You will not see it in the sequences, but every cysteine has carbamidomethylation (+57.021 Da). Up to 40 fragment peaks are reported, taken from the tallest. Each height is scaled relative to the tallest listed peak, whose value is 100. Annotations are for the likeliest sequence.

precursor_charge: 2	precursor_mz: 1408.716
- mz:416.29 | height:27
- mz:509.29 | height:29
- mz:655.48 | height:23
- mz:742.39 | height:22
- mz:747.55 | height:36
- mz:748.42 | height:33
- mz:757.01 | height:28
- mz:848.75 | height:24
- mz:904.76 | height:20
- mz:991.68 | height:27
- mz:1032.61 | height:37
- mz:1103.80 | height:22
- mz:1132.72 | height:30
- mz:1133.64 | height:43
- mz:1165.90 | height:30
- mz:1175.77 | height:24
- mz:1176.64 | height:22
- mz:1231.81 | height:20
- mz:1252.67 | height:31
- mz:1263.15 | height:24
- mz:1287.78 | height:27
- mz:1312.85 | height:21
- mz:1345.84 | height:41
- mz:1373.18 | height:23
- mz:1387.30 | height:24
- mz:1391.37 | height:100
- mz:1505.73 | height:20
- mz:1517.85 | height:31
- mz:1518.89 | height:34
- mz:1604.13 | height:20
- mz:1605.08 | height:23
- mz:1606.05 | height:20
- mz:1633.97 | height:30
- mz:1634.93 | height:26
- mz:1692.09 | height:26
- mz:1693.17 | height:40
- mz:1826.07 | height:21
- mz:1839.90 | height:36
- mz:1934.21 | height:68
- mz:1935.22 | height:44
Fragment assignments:
* 416.29 = y4
* 655.48 = b6
* 757.01 = b14^2
* 991.68 = y9
* 1165.90 = b11-H2O
* 1175.77 = y11
* 1176.64 = y11 13C
* 1287.78 = y12-NH3 or y24^2
* 1312.85 = b12
* 1633.97 = y15
* 1634.93 = y15 13C
* 1826.07 = b17
* 1934.21 = y18
* 1935.22 = y18 13C
Proposed peptide: EIANQVLDTKAETVEALMETTLPN[+0.9840]GK [moderate]

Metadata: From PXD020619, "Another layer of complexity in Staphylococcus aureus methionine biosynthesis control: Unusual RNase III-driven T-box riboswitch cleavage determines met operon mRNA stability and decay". The sample analysed here came from Staphylococcus aureus subsp. aureus str. Newman. For digestion, trypsin was used. The technique used to fragment the peptides was CID. Fragment tolerance: 0.5 m/z.